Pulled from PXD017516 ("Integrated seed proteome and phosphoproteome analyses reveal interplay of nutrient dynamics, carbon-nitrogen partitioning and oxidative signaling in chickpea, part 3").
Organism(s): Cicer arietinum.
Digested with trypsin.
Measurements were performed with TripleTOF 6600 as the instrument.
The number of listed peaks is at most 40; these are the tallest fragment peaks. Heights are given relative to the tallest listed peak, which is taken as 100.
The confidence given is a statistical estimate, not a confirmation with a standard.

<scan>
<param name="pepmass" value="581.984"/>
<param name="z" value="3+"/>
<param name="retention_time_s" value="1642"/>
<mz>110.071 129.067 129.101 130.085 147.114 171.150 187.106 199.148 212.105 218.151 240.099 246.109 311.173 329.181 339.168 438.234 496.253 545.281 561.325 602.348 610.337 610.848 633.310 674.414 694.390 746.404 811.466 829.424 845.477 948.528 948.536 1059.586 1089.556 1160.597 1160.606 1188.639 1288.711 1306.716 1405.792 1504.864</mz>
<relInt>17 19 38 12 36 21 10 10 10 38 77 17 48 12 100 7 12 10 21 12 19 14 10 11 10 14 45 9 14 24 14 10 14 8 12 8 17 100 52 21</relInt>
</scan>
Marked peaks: 147.114 y1 +K | 218.151 y2 +A | 561.325 y5 +TLE | 674.414 y6 +I | 811.466 y7 +H | 948.528 y8 +H | 610.337 y11^2 +GTL | 1306.716 y12 +S | 1405.792 y13 +V | 1504.864 y14 +V | 240.099 b2 +[-17.0265]-QQ | 339.168 b3 +V | 438.234 b4 +V | 129.101 y1-H2O | 130.085 y1-NH3 | 329.181 y3-H2O | 1288.711 y12-H2O | 694.390 y13-H2O^2 | 212.105 a2 | 311.173 a3 | 246.109 SGT internal | 110.071 imm H
Sequence: [-17.0265]-QQVVSGTLHHITLEAK
Estimated probability: 99%
Theoretical neutral mass: 1742.9315 Da
Explained intensity: 77%
Bonds covered: 10 of 15
From protein: Cysteine proteinase inhibitor (LOC101497262, A0A1S3EHI2)
Taxon: Cicer arietinum